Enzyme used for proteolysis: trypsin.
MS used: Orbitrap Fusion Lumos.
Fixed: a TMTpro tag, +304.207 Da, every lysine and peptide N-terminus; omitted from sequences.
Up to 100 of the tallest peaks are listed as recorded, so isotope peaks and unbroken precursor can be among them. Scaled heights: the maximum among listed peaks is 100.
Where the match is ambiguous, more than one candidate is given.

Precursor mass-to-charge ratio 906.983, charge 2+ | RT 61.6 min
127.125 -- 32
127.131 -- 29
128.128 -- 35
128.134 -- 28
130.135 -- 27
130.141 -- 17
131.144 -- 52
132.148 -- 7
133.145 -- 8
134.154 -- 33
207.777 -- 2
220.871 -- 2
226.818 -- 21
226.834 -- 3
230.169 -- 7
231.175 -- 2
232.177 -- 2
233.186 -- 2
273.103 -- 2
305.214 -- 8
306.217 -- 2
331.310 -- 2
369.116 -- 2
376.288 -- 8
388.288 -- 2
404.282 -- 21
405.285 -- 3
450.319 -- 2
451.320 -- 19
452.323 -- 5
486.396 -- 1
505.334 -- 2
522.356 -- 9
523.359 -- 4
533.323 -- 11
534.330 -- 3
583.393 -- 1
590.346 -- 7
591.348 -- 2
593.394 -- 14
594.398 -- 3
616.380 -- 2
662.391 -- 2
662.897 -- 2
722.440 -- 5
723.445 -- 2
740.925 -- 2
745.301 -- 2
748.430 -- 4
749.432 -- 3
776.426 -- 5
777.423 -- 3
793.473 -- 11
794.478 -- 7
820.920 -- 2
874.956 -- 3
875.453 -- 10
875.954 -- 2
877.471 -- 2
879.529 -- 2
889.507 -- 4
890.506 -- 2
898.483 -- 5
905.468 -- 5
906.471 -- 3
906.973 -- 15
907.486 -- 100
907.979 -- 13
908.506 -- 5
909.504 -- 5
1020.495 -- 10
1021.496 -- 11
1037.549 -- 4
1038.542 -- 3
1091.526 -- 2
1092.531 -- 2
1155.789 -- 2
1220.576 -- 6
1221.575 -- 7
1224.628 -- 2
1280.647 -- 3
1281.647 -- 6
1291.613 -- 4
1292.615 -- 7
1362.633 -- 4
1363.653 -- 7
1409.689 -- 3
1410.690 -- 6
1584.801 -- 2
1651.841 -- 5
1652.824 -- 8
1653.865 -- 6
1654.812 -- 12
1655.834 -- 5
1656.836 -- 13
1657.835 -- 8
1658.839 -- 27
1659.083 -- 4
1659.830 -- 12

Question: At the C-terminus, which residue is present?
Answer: Lysine (K)

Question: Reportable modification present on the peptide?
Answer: Yep: deamidation on N6.

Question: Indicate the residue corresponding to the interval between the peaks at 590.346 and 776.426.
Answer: The step is 186.080; tryptophan (W) has residue mass 186.079 and matches it.

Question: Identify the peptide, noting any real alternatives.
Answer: VEGWEN[Deamidated]AEAAK, 99%

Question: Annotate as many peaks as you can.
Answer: 451.320: y1, 522.356: y2, 593.394: y3, 722.440: y4, 793.473: y5, 1037.549: y7, 1280.647: y9, 1409.689: y10, 404.282: b1, 533.323: b2, 590.346: b3, 776.426: b4, 1020.495: b6, 1091.526: b7, 1220.576: b8, 1291.613: b9, 376.288: a1, 505.334: a2, 748.430: a4, 305.214: whole tag, 127.125: tag reporter, 127.131: tag reporter, 128.128: tag reporter, 128.134: tag reporter, 130.135: tag reporter, 130.141: tag reporter, 131.144: tag reporter, 132.148: tag reporter, 133.145: tag reporter, 134.154: tag reporter, 306.217: whole tag M+1, 405.285: b1 M+1, 452.323: y1 M+1, 523.359: y2 M+1, 534.330: b2 M+1, 591.348: b3 M+1, 594.398: y3 M+1, 723.445: y4 M+1, 749.432: a4 M+1, 777.423: b4 M+1, 794.478: y5 M+1, 1021.496: b6 M+1, 1092.531: b7 M+1, 1221.575: b8 M+1

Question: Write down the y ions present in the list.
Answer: y1, y2, y3, y4, y5, y7, y9 and y10.

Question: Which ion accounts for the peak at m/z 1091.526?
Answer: The peak at m/z 1091.526 is the ion b7, which here means the first 7 residues (VEGWENA), charge 1+.

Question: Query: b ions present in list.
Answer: b1, b2, b3, b4, b6, b7, b8 and b9.